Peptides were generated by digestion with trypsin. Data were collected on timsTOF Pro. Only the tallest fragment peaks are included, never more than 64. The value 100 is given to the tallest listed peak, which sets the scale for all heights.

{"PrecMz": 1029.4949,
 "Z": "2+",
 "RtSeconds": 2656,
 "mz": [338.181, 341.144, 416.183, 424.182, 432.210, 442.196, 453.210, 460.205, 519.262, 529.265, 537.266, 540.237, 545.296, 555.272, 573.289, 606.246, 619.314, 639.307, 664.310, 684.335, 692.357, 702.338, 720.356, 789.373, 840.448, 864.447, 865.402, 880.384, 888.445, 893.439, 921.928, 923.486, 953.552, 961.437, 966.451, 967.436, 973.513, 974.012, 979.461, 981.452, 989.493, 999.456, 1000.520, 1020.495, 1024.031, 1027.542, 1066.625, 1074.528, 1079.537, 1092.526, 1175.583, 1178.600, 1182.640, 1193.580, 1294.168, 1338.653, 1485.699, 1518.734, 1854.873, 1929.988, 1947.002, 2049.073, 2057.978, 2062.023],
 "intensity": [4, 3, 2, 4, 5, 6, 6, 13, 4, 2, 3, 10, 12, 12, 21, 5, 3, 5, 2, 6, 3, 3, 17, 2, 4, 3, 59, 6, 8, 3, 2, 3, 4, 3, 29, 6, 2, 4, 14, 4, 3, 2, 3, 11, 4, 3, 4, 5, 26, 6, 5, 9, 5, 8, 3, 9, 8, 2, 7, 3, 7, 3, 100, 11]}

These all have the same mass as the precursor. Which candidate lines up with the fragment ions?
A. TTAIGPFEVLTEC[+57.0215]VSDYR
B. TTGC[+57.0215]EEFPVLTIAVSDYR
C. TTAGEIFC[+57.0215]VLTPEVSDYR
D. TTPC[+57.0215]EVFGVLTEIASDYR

C, sequence TTAGEIFC[+57.0215]VLTPEVSDYR.

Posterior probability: 0.99
Explained peaks:
- 338.181: y2
- 432.210: a5
- 442.196: b5-H2O
- 453.210: y3
- 460.205: b5
- 540.237: y4
- 555.272: b6-H2O
- 573.289: b6
- 639.307: y5
- 692.357: a7
- 702.338: b7-H2O
- 720.356: b7
- 865.402: y7
- 880.384: b8
- 961.437: b9-H2O
- 966.451: y8
- 979.461: b9
- 1020.495: p-H2O 2+
- 1074.528: b10-H2O
- 1079.537: y9
- 1092.526: b10
- 1175.583: b11-H2O
- 1178.600: y10
- 1193.580: b11
- 1338.653: y11
- 1485.699: y12
- 1518.734: b14
- 2057.978: p